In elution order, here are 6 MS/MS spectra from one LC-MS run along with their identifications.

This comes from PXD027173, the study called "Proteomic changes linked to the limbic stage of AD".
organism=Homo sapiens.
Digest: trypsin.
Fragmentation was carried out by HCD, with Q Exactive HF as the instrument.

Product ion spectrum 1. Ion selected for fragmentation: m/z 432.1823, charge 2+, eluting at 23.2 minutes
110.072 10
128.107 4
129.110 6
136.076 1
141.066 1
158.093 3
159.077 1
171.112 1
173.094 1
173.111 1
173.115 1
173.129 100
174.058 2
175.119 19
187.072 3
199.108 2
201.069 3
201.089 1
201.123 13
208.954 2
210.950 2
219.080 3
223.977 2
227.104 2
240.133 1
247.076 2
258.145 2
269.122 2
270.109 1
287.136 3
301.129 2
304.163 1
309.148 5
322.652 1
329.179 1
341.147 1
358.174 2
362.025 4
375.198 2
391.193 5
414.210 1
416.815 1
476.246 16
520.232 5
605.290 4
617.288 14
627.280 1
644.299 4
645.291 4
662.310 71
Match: MDPESER (0.99)
Explained intensity: 18%
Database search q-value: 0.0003
Protein's organism: Homo sapiens
Observed mass: 862.350 Da
Labelled peaks:
158.09 → y1-NH3
175.12 → y1
219.08 → a2
247.08 → b2
287.14 → y2-NH3
304.16 → y2
309.15 → y5++
391.19 → y3
520.23 → y4
617.29 → y5

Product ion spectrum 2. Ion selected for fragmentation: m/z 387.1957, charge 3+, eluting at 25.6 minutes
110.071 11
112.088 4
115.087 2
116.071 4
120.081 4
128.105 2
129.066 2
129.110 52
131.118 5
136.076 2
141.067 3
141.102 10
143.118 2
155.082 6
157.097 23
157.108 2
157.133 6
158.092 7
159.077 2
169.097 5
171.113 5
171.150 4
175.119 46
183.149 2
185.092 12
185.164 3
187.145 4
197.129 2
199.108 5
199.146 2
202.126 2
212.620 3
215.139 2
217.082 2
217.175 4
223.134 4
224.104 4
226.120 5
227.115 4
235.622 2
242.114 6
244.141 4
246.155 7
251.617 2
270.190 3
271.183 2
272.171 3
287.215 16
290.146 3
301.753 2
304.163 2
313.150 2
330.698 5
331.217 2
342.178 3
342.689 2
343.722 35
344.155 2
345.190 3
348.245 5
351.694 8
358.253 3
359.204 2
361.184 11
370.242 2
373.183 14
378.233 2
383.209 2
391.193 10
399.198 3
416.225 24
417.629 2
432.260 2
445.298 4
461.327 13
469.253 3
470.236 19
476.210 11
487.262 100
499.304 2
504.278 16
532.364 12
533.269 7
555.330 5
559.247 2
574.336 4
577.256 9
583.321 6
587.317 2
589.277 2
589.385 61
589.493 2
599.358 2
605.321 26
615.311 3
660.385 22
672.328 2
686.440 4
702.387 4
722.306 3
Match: SREPLTDADR (0.99)
Explained intensity: 20%
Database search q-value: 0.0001
Protein's organism: Homo sapiens
Observed mass: 1158.565 Da
Labelled peaks:
112.09 → R-NH3 immonium
157.11 → y1-H2O
158.09 → y1-NH3
175.12 → y1
227.12 → b2-NH3
235.62 → b4++
244.14 → b2
290.15 → y2
342.69 → b6++
344.16 → y3-NH3
345.19 → a3
361.18 → y3
373.18 → b3
391.19 → b7-H2O++
470.24 → b4
476.21 → y4
559.25 → y5-H2O
577.26 → y5
583.32 → b5
672.33 → y6-H2O

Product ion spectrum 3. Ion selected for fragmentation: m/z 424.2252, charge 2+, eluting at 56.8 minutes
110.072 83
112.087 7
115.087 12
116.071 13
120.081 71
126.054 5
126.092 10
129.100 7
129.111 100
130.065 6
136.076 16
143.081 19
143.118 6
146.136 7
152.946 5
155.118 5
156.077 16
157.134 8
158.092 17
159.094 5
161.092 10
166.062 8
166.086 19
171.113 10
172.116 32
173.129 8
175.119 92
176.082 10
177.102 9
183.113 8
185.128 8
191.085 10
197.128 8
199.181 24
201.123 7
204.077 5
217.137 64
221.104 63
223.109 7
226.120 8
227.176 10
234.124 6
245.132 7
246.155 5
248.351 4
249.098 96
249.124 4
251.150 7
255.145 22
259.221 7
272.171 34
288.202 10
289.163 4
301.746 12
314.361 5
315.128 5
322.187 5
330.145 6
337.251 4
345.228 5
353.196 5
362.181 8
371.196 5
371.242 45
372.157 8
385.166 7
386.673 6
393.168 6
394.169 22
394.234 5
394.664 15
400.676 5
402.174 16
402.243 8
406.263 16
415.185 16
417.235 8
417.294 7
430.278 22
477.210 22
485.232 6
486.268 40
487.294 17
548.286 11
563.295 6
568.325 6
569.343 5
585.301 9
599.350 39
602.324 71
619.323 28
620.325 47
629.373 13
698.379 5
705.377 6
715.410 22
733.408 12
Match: [Gln->pyro-Glu]-QHLDVPR (0.99)
Explained intensity: 34%
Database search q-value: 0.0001
Protein's organism: Homo sapiens
Observed mass: 846.436 Da
Labelled peaks:
110.07 → H immonium
112.09 → R-NH3 immonium
158.09 → y1-NH3
159.09 → y1-NH3 isotope
175.12 → y1
221.10 → a2
249.10 → b2
255.15 → y2-NH3
272.17 → y2
362.18 → b3
371.24 → y3
477.21 → b4
486.27 → y4
599.35 → y5

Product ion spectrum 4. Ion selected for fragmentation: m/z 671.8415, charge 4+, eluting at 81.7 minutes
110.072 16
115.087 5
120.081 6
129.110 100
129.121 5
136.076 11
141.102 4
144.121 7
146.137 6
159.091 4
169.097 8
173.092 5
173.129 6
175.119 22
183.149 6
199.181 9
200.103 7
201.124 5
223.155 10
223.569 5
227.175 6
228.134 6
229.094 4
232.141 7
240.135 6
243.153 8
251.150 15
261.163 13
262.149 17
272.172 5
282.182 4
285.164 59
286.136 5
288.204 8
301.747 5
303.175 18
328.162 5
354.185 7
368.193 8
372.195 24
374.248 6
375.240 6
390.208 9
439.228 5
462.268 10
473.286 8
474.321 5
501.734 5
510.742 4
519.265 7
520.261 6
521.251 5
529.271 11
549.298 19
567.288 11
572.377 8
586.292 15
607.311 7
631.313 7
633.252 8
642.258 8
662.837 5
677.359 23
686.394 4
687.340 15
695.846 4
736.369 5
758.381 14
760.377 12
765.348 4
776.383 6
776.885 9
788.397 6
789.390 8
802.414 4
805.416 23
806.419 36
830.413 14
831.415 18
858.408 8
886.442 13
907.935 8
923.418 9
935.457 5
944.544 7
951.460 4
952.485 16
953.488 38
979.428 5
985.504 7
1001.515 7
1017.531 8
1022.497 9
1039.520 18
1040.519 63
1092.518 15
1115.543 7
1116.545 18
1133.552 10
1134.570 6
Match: AEGLGHEQTPLPAAQAQVQATGPEAGR (0.90)
Explained intensity: 25%
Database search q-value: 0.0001
Protein's organism: Homo sapiens
Observed mass: 2683.337 Da
Labelled peaks:
110.07 → H immonium
173.09 → a2
175.12 → y1
232.14 → y2
285.16 → y3-H2O
303.18 → y3
501.73 → b10-H2O++
510.74 → b10++
529.27 → y5
567.29 → b11++
586.29 → y6
687.34 → y7
758.38 → y8
776.38 → y16++
776.89 → y16++ isotope
886.44 → y9
923.42 → b9
985.50 → y10
1115.54 → b11-H2O
1116.55 → b11-NH3
1133.55 → b11

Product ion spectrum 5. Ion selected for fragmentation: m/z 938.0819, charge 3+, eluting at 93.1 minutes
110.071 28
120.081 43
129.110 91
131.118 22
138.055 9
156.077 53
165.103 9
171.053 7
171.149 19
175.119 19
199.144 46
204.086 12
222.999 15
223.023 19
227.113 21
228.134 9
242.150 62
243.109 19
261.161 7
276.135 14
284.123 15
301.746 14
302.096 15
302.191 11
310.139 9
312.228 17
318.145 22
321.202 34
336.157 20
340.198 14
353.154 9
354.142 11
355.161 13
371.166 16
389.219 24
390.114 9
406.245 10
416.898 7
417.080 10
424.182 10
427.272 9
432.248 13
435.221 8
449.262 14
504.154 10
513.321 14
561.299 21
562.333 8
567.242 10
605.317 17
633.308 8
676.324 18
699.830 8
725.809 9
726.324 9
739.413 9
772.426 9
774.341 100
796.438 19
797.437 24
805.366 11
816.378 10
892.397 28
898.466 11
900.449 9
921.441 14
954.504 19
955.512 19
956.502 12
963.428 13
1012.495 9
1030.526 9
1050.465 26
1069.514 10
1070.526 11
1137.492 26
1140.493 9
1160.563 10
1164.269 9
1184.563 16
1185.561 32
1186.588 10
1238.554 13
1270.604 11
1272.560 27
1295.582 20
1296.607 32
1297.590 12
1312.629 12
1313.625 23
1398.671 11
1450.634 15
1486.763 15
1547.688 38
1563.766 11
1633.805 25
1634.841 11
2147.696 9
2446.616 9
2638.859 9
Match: STFVQSPADAC[Carbamidomethyl]TPPDTSSASEDEGSLR (0.99)
Explained intensity: 28%
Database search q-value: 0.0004
Protein's organism: Homo sapiens
Observed mass: 2811.224 Da
Labelled peaks:
120.08 → F immonium
175.12 → y1
284.12 → int(PAD)
302.10 → int(DEG)
310.14 → int(PPD)
318.15 → b3-H2O
336.16 → b3
355.16 → int(PADA)
432.25 → y4
435.22 → b4
561.30 → y5
676.32 → y6
725.81 → y14++
774.34 → y15++
805.37 → y7
892.40 → y8
963.43 → y9
1050.47 → y10
1137.49 → y11
1238.55 → y12
1450.63 → y14
1547.69 → y15

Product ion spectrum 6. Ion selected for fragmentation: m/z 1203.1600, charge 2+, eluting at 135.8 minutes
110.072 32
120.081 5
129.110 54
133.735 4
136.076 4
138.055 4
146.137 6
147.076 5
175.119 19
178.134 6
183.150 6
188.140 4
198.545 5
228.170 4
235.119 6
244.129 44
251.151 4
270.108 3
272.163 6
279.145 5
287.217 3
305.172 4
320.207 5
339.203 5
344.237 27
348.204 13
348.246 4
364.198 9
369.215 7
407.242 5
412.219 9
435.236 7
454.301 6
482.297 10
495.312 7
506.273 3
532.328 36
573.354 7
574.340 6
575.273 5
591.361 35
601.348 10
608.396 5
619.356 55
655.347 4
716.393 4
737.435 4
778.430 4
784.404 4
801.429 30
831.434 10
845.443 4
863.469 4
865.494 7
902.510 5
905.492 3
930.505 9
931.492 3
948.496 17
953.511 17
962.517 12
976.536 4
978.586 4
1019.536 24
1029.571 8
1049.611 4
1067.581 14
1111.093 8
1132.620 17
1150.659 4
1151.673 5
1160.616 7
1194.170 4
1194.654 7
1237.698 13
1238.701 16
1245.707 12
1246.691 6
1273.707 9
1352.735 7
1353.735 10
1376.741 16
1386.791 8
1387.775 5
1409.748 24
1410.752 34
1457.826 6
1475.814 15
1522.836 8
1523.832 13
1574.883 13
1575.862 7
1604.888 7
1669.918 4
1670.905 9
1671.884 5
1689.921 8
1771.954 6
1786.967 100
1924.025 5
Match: LASPIHPDVVMLIAFPGDILMR (0.99)
Explained intensity: 58%
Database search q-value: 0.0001
Protein's organism: Homo sapiens
Observed mass: 2404.305 Da
Labelled peaks:
110.07 → H immonium
120.08 → F immonium
175.12 → y1
235.12 → int(HP)
251.15 → int(IH)
270.11 → int(PGD)
272.16 → b3
348.20 → int(PIH)
369.22 → b4
435.24 → int(SPIH)
454.30 → a5
482.30 → b5
532.33 → y4
591.36 → a6
601.35 → b6-H2O
619.36 → b6
655.35 → int(PDVVML)
784.40 → y7-NH3
801.43 → y7
831.43 → b8
902.51 → a9
930.51 → b9
948.50 → y8
953.51 → y17-H2O++
962.52 → y17++
1019.54 → y9
1029.57 → b10
1067.58 → y19++
1111.09 → y20++
1132.62 → y10
1160.62 → b11
1194.17 → p-H2O++
1194.65 → p-NH3++
1245.71 → y11
1273.71 → b12
1376.74 → y12
1386.79 → b13
1457.83 → b14
1475.81 → y13
1574.88 → y14
1604.89 → b15
1671.88 → y15-H2O
1689.92 → y15
1786.97 → y16
1924.03 → y17